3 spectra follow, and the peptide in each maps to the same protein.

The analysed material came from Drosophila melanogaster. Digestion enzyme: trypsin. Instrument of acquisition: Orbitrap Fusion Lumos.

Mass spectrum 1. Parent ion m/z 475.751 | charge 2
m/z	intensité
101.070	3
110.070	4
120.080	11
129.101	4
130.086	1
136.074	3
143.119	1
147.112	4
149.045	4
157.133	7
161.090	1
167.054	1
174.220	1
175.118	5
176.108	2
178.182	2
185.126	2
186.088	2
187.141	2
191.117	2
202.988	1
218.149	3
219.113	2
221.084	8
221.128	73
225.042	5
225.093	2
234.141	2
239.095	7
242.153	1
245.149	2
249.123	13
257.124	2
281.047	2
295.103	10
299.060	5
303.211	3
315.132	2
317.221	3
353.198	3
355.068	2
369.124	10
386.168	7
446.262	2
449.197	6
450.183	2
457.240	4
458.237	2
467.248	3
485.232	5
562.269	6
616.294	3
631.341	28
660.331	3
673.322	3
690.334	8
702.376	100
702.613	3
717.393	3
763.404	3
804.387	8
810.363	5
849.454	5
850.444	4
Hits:
#1 TFAGQEVAK (99%)
Peak assignments:
101.070 imm. Q
120.080 imm. F
129.101 y1-H2O
130.086 y1-NH3
147.112 y1
186.088 internal-GQ
191.117 internal-FA-CO
218.149 y2
219.113 internal-FA
221.128 a2
249.123 b2
257.124 internal-AGQ
315.132 internal-GQE
317.221 y3
386.168 internal-AGQE
446.262 y4
631.341 y6
702.376 y7
804.387 b8
849.454 y8

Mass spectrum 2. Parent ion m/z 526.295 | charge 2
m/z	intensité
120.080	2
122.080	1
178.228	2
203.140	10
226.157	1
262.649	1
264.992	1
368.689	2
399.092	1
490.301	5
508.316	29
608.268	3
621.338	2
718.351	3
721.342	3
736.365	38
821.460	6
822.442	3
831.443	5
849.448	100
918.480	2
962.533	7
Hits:
#1 KPTFFDILA (99%)
Peak assignments:
120.080 imm. F
203.140 y2
226.157 b2
368.689 b6 2+
608.268 internal-PTFFD
621.338 b5
718.351 b6-H2O
736.365 b6
821.460 a7
831.443 b7-H2O
849.448 b7
962.533 b8

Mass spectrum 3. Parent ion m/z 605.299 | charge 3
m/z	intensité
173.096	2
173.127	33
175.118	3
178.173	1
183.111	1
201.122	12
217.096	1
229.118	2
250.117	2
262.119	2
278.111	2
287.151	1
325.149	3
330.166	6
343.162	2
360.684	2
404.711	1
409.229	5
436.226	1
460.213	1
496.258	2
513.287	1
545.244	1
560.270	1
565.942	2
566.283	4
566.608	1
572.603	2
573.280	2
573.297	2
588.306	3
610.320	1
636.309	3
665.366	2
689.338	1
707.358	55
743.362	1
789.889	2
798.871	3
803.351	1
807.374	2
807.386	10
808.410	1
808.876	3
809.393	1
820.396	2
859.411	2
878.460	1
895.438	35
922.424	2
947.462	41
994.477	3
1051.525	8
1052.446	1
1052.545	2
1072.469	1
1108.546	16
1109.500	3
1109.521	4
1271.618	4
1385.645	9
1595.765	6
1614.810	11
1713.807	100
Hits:
#1 TVEVNYGGVSTPNSPHR (99%)
Peak assignments:
173.127 a2
175.118 y1
183.111 b2-H2O
201.122 b2
229.118 internal-VE
250.117 internal-NY-CO
278.111 internal-NY
325.149 internal-EVN-H2O
330.166 b3
343.162 internal-EVN
404.711 y7 2+
409.229 y3
496.258 y4
636.309 y12 2+
689.338 y6-H2O
707.358 y6
798.871 y15-NH3 2+
803.351 b8-NH3
807.386 y15 2+
808.410 y7
820.396 b8
895.438 y8
1051.525 y10
1108.546 y11
1271.618 y12
1385.645 y13
1595.765 y15-H2O

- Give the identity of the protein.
  Filamin-A (cher, Q9VEN1).